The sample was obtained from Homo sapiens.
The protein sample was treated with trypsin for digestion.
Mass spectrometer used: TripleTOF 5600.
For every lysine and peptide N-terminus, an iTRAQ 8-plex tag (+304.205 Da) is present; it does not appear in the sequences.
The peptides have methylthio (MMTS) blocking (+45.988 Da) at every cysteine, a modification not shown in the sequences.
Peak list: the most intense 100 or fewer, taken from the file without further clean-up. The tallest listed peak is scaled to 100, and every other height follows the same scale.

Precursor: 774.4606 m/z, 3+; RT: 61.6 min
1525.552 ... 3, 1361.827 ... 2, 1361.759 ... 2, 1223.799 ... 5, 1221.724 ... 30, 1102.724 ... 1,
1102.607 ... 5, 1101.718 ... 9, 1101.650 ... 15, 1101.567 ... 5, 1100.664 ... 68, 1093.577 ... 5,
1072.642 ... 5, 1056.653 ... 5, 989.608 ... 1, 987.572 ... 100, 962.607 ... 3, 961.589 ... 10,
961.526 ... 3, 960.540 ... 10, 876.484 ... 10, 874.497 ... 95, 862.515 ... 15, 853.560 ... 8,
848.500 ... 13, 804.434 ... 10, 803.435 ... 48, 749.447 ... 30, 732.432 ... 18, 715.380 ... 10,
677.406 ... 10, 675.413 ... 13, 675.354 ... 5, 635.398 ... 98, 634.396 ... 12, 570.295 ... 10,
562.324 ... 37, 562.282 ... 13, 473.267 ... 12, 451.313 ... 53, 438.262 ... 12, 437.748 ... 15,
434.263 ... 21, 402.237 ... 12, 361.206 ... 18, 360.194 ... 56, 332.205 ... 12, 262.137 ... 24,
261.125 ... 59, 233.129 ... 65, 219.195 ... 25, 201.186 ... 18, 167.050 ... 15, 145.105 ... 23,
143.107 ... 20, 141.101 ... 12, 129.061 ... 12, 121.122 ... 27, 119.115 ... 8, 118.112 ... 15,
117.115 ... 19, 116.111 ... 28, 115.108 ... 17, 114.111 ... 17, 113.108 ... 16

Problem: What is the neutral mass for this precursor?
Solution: 2320.360 Da, from (m/z − 1.00728) × 3.

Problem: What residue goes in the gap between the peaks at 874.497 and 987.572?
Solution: The distance between the peaks is 113.075, which fits the residue mass of leucine or isoleucine (L/I), 113.084.

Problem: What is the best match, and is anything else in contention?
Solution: EQLQALIPYVLNPSK (99%)

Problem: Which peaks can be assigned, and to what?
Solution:
113.108 → reporter
114.111 → reporter
115.108 → reporter
116.111 → reporter
117.115 → reporter
118.112 → reporter
119.115 → reporter
121.122 → reporter
233.129 → internal PY-CO
261.125 → internal PY
360.194 → internal PYV
434.263 → b1
451.313 → y1
562.324 → b2
635.398 → y3
732.432 → y4-NH3
749.447 → y4
862.515 → y5
874.497 → b5
961.589 → y6
987.572 → b6
1100.664 → b7
1221.724 → y8

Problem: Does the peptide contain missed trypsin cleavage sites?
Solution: No site was missed.

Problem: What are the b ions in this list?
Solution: b1, b2, b5, b6 and b7.